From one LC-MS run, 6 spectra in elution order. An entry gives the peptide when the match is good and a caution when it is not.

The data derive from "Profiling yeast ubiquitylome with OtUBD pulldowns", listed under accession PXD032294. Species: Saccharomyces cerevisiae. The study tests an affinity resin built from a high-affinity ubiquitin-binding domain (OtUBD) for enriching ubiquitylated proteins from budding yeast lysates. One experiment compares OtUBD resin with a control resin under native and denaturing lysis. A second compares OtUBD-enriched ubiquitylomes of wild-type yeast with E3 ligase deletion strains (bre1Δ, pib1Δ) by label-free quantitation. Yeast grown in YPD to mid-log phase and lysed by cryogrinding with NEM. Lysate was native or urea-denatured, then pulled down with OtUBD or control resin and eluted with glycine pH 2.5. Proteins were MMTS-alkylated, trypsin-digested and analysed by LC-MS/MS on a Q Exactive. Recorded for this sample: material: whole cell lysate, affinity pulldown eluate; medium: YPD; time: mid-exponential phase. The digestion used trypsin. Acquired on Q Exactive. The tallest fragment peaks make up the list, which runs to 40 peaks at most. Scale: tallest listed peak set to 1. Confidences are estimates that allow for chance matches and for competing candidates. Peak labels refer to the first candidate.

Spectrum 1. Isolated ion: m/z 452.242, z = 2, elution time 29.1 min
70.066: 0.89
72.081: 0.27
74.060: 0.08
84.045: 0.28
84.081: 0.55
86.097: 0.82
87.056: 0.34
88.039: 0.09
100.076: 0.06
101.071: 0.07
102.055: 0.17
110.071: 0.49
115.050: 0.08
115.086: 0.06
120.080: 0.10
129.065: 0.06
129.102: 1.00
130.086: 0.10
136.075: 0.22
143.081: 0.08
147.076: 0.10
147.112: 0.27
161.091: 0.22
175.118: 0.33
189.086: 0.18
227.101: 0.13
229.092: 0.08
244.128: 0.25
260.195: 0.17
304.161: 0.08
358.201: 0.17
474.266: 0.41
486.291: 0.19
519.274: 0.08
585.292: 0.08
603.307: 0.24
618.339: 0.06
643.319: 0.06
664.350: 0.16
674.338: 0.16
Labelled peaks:
m/z 70.066: P immonium
m/z 72.081: V immonium
m/z 74.060: T immonium
m/z 84.081: K-NH3 immonium
m/z 129.102: y1-H2O
m/z 130.086: y1-NH3
m/z 147.112: y1
m/z 161.091: a2
m/z 189.086: b2
m/z 358.201: y7^2
m/z 519.274: y5
m/z 618.339: y6
Best candidate: STPVSTPSK, 80%

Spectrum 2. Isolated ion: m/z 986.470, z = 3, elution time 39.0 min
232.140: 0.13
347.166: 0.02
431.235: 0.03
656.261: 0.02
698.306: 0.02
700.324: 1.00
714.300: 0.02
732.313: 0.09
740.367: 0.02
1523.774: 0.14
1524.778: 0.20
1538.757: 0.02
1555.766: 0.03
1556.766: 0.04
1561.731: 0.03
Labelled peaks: no ion series assigned
Best candidate: none found

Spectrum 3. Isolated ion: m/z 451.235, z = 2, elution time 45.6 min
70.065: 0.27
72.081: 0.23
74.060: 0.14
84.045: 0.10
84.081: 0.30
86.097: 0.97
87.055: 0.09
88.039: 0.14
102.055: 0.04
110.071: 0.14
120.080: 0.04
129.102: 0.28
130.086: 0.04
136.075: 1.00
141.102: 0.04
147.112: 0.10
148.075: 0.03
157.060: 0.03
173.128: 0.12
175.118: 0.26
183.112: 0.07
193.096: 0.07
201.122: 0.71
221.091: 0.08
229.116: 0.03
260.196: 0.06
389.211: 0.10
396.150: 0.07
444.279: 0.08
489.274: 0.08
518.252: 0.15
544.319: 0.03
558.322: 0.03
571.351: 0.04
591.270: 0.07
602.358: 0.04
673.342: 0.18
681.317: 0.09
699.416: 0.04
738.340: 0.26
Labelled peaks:
m/z 70.065: P immonium
m/z 84.081: K-NH3 immonium
m/z 86.097: L/I immonium
m/z 87.055: N immonium
m/z 88.039: a1
m/z 129.102: y1-H2O
m/z 130.086: y1-NH3
m/z 147.112: y1
m/z 201.122: a2
m/z 229.116: b2
m/z 260.196: y2
m/z 444.279: y4
m/z 558.322: y5
m/z 673.342: y6
Best candidate: DIDNPSIK, 85%
Calculated mass: 900.4553 Da; Stretches of unproven order: D1-I2, P5-S6
Likely interfering peptide: YGYEVDR, 2+, precursor 451.20. Ions: y1 175.118, b2 221.091, y3 389.211, y4 518.252, y5 681.317, y6 738.340

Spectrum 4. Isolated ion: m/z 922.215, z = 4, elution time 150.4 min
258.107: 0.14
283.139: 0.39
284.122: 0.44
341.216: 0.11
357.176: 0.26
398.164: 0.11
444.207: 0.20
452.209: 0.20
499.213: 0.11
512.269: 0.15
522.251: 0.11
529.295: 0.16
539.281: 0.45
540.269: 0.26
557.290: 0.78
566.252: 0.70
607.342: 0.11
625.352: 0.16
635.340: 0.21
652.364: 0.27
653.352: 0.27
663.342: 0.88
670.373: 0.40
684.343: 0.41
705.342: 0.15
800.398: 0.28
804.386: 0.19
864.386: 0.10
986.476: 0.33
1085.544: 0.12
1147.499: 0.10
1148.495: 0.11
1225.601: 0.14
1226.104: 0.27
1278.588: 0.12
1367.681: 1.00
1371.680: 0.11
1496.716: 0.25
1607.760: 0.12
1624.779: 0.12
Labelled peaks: no ion series assigned
Best candidate: not identified

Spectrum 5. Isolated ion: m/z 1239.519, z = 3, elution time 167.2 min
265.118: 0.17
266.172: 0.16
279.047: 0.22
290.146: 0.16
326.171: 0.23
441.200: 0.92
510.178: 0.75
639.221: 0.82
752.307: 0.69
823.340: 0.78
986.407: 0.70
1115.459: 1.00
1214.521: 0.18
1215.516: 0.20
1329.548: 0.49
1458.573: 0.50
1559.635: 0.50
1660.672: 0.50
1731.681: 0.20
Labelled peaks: no ion series assigned
Best candidate: no confident match

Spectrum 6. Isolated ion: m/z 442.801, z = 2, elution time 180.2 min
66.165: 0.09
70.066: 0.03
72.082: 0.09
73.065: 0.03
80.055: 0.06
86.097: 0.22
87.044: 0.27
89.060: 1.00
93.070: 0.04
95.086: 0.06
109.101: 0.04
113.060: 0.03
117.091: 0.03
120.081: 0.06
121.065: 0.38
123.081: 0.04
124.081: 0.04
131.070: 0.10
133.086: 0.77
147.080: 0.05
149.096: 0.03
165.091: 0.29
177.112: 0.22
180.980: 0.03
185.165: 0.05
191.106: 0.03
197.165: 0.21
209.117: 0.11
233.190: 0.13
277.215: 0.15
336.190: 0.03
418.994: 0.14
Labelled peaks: no ion series assigned
Best candidate: none found